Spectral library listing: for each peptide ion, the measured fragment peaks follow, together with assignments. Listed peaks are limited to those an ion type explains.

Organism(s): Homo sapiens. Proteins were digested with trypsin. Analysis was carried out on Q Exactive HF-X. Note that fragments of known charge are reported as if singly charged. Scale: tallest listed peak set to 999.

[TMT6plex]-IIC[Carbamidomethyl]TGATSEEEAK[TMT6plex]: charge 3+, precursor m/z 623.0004
102.055; 107 "E immonium" / 230.171; 999 "whole tag" / 343.255; 125 "b1" / 376.277; 398 "y1" / 429.304; 73 "y2-H2O"
447.314; 330 "y2" / 456.341; 92 "b2" / 576.358; 193 "y3" / 705.402; 80 "y4" / 774.440; 184 "b5"
845.481; 67 "b6" / 846.480; 72 "b6 M+1"
Est. probability: 99%